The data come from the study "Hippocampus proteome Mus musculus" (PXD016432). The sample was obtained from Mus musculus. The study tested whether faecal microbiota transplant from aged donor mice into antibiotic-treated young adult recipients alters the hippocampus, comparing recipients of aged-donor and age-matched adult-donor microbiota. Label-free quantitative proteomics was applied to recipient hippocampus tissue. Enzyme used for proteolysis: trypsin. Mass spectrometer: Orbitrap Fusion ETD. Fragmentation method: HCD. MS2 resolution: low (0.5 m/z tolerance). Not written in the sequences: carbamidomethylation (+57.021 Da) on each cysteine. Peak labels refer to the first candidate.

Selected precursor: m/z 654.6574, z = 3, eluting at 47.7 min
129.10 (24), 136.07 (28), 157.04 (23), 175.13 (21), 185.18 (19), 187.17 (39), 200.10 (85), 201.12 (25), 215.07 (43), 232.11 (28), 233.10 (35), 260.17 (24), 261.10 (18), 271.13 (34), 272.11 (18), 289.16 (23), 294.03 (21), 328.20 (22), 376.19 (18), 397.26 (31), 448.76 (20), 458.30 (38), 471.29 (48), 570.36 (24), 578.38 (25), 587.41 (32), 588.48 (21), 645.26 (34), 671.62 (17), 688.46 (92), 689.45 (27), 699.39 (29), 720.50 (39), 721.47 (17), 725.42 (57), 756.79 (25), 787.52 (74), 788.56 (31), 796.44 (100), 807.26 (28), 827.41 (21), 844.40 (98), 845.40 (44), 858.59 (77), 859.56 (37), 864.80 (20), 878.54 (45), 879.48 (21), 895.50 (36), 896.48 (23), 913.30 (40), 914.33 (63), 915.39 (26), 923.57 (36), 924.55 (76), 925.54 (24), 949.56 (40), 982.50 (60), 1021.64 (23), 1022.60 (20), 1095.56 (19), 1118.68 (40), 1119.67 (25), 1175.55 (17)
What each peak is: y(1) +R at 175.13, y(4) +AIV at 458.30, y(5) +E at 587.41, y(6) +T at 688.46, y(7) +V at 787.52, y(8) +A at 858.59, y(9) +Y at 1021.64, y(10) +P at 1118.68, b(1) +[+43.0058]-R at 200.10, b(7) at 844.40, b(8)²⁺ +P at 471.29, b(10) +YA at 1175.55, y(5)-NH3 at 570.36, b(7)-NH3 at 827.41, imm Y at 136.07, y(6) isotope at 689.45, b(7) isotope at 845.40, y(8) isotope at 859.56, y(10) isotope at 1119.67
Top hit: [+43.0058]-RPSANCDPYAVTEAIVR, medium, 70%
Measured neutral mass: 1960.950 Da